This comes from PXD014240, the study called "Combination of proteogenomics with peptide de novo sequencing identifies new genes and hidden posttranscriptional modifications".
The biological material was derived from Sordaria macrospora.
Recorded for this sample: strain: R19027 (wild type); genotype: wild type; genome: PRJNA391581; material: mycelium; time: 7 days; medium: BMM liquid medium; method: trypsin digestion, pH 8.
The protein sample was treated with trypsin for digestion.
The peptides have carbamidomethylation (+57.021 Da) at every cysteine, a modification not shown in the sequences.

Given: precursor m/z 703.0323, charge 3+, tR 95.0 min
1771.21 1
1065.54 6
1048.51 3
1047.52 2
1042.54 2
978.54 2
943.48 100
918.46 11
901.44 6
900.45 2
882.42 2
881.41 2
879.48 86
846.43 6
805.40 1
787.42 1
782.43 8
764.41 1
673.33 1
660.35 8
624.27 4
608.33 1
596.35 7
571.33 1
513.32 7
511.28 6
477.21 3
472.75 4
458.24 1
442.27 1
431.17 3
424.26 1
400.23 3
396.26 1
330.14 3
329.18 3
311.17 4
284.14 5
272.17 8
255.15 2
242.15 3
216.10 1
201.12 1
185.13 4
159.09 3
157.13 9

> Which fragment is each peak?
ion	m/z
y2 +PR	272.17
y3 +Q	400.23
y4 +L	513.32
y5 +M[Oxidation]	660.35
y6 +W	846.43
y7 +P	943.48
y8 +V	1042.54
b2 +AL	185.13
b3 +G	242.15
b4 +S	329.18
b5 +I	442.27
b9	918.46
b10 +F	1065.54
y2-NH3	255.15
y5-CH4SO	596.35
y6-CH4SO	782.43
y7-CH4SO	879.48
b4-H2O	311.17
b5-H2O	424.26
b6-H2O	571.33
b9-H2O	900.45
b9-NH3	901.44
b10-H2O	1047.52
b10-NH3	1048.51
a2	157.13
internal-SI	201.12
internal-SQ	216.10
internal-PW	284.14
internal-SQN	330.14
internal-PWM[Oxidation]	431.17
internal-NFVP	458.24
internal-FSQN	477.21
imm(W)	159.09

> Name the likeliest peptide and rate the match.
#1 ALGSIFSQNFVPWM[Oxidation]LQPR - high, 99%

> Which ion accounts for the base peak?
The m/z 943.48 peak is y7, meaning the last 7 residues (PWMLQPR), charge 1+.

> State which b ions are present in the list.
b2, b3, b4, b5, b9 and b10.

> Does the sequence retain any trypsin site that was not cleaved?
Zero.

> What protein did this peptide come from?
Beta-hexosaminidase (SMACR_04610, A0A8S9A4X4), residues 77 to 94.